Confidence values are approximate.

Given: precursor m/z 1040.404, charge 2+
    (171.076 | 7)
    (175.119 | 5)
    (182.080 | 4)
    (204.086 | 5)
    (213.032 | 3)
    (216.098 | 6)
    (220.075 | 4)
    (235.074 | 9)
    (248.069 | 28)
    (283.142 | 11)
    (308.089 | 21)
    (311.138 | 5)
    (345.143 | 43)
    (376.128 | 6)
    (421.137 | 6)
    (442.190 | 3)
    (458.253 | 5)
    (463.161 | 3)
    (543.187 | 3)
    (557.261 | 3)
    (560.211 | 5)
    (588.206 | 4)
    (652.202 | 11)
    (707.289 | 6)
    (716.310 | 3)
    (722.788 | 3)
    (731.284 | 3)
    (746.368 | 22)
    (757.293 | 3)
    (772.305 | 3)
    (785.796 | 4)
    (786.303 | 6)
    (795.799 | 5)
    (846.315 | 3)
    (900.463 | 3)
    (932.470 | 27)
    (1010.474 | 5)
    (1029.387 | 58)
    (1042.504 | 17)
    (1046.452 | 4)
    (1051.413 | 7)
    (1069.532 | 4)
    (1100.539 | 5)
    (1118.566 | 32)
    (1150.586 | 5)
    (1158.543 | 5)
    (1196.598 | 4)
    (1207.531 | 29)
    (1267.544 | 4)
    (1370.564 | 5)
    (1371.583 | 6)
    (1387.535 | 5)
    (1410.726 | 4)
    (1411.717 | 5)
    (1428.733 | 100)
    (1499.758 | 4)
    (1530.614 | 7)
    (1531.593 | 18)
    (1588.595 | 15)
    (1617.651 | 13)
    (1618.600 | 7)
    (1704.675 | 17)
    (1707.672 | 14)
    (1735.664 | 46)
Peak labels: 182.08 y1, 216.10 internal-QS, 220.08 a2, 248.07 b2, 283.14 internal-FY-CO, 311.14 internal-FY, 345.14 y2, 376.13 b3, 463.16 b4, 560.21 internal-PTC[Carbamidomethyl]GSG, 722.79 b12²⁺, 757.29 b13-H2O²⁺, 785.80 b14-H2O²⁺, 786.30 b14-H2O²⁺ 13C, 1029.39 b8, 1051.41 y9, 1207.53 y10, 1370.56 y11, 1387.54 b11, 1530.61 y12, 1531.59 b13, 1588.60 b14, 1617.65 y13, 1704.68 y14, 1707.67 a15, 1735.66 b15
Sequence: SC[Carbamidomethyl]QSSC[Carbamidomethyl]YRPTC[Carbamidomethyl]GSGFYY
Conf.: confident, 99%
PTMs: carbamidomethylation on C2, carbamidomethylation on C6 and carbamidomethylation on C11 | Cleavages seen: 13 of 16 | Species: Homo sapiens | Neutral mass: 2078.793 Da | Order taken from the database: S1-C2, P9-C11

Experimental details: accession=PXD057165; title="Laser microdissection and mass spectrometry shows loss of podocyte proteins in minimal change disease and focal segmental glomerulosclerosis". Sample organism: Homo sapiens. Sample conditions: material: kidney glomeruli (laser-microdissected, FFPE biopsy); clinical group: primary focal segmental glomerulosclerosis. Enzyme: trypsin. The spectra were recorded on Q Exactive.